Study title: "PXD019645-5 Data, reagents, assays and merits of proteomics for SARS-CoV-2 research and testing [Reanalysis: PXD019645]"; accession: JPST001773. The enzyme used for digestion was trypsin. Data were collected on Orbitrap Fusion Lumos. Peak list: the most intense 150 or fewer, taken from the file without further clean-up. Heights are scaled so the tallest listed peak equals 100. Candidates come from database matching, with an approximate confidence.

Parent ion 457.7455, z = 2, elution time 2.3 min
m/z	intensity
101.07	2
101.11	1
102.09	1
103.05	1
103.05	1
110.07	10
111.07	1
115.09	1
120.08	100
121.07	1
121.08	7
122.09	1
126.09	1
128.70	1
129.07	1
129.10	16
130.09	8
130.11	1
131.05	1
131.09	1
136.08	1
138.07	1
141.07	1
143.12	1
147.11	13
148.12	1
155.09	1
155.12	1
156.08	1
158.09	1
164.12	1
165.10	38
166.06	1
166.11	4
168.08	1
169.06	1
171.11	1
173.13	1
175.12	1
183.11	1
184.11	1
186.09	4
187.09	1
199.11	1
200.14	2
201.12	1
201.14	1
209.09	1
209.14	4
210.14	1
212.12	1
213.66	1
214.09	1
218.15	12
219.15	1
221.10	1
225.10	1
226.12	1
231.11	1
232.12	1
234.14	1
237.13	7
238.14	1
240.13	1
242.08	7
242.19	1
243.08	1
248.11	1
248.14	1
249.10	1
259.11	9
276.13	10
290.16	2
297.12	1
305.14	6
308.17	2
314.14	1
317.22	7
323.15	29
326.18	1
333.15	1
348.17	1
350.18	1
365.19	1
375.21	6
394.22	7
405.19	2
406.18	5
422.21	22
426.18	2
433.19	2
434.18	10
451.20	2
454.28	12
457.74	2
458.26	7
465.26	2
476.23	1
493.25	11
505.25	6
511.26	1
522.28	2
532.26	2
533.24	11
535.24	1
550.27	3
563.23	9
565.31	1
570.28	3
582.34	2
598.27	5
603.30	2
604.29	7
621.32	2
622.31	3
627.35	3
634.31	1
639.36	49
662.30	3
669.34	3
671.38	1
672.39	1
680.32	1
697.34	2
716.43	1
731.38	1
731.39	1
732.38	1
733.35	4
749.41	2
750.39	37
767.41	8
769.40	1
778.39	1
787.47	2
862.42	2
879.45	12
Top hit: FQGQHVAK (99%)
Mods: none
Molecular formula: C41H63N13O11
Calculated mass: 913.4770 Da
Precursor mass error: -0.6 ppm
Intensity explained: 65%
Backbone bonds with an ion: 7 of 7
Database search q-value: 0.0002
Observed mass: 913.476 Da
Residues whose order the peaks leave open: none
Peak annotations: 101.07 -> immonium Q; 101.11 -> immonium K; 110.07 -> immonium H; 111.07 -> immonium H isotope; 120.08 -> immonium F; 121.08 -> immonium F isotope; 122.09 -> immonium F 2nd isotope; 129.10 -> y_1-H2O; 130.09 -> y_1-NH3; 130.11 -> y_1-H2O isotope; 131.09 -> y_1-NH3 isotope; 143.12 -> internal VA-CO; 147.11 -> y_1; 148.12 -> y_1 isotope; 171.11 -> internal VA; 200.14 -> y_2-H2O; 201.12 -> y_2-NH3; 201.14 -> y_2-H2O isotope; 209.14 -> internal HV-CO; 210.14 -> internal HV-CO isotope; 218.15 -> y_2; 219.15 -> y_2 isotope; 237.13 -> internal HV; 238.14 -> internal HV isotope; 248.14 -> a_2; 259.11 -> b_2-NH3; 276.13 -> b_2; 308.17 -> internal HVA; 314.14 -> internal QGQ; 317.22 -> y_3; 323.15 -> internal GQH; 333.15 -> b_3; 365.19 -> internal QHV; 422.21 -> internal GQHV; 451.20 -> internal QGQH; 454.28 -> y_4; 457.74 -> prec++; 565.31 -> y_5-NH3; 570.28 -> a_5; 582.34 -> y_5; 598.27 -> b_5; 639.36 -> y_6; 669.34 -> a_6; 680.32 -> b_6-NH3; 697.34 -> b_6; 750.39 -> y_7-NH3; 767.41 -> y_7